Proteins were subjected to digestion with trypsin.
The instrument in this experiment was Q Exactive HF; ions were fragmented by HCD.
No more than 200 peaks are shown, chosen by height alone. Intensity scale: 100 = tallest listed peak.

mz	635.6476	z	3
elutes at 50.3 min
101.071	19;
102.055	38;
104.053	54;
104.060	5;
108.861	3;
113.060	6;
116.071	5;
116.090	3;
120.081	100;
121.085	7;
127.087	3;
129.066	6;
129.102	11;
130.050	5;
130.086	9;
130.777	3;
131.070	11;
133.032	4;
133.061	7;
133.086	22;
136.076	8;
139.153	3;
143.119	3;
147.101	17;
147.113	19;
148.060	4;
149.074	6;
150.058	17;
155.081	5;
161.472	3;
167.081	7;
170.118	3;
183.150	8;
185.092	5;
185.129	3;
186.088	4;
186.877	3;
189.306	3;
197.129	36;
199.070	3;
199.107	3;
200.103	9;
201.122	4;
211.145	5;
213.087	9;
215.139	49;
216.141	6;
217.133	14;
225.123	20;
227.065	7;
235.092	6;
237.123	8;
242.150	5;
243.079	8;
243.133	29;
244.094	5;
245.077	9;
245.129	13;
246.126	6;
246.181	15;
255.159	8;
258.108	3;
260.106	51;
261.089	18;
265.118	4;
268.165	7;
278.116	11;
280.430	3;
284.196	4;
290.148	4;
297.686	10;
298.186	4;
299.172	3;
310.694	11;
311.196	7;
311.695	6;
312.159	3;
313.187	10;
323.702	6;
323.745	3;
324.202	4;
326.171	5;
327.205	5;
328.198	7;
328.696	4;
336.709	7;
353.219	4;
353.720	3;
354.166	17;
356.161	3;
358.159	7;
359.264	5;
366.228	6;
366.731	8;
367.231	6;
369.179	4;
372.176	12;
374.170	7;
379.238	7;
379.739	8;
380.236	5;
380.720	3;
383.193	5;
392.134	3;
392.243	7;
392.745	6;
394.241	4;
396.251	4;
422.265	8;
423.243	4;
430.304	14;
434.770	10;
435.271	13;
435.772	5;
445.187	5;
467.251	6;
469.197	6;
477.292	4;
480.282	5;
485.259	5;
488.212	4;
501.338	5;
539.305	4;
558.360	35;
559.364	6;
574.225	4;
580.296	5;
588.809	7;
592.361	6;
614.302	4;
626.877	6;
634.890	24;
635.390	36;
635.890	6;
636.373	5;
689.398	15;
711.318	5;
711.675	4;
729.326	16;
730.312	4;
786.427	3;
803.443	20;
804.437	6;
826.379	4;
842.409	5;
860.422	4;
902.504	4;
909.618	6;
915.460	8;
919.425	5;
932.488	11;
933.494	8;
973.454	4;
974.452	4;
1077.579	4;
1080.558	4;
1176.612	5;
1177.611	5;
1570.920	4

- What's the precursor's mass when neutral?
  A neutral mass of 1903.921 Da follows from (m/z − 1.00728) × 3.

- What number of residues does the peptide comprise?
  A total of 17 residues.

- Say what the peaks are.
  147.113: y1 +K
246.181: y2 +V
359.264: y3 +L
430.304: y4 +A
501.338: y5 +A
558.360: y6 +G
689.398: y7 +M
803.443: y8 +N
932.488: y9 +E
1176.612: y11 +PF
588.809: y11(2+)
243.133: b2 +EI
372.176: b3 +E
485.259: b4 +L
614.302: b5 +E
729.326: b6 +D
826.379: b7 +P
973.454: b8 +F
129.102: y1-18
130.086: y1-17
786.427: y8-17
915.460: y9-17
580.296: y11-17(2+)
225.123: b2-18
354.166: b3-18
467.251: b4-18
711.318: b6-18
102.055: a1
215.139: a2
101.071: internal GA-28
129.066: internal GA
185.092: internal DP-28
185.129: internal AL
200.103: internal GAA
213.087: internal DP
217.133: internal PF-28
227.065: internal ED-18
244.094: internal EN
245.077: internal ED
245.129: internal PF
260.106: internal MGA
284.196: internal ALV
313.187: internal GAAL
356.161: internal PFE-18
358.159: internal LED
374.170: internal PFE
488.212: internal PFEN
104.053: imm M
120.081: imm F
121.085: imm F+i
216.141: a2+i
559.364: y6+i
933.494: y9+i
974.452: b8+i
1177.611: y11+i

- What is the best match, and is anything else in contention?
  EIELEDPFENMGAALVK, confident, 99%

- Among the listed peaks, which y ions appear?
  y1, y2, y3, y4, y5, y6, y7, y8, y9 and y11.

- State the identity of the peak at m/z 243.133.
  Identity of m/z 243.133: b2 - the first 2 residues (EI), charge 1+.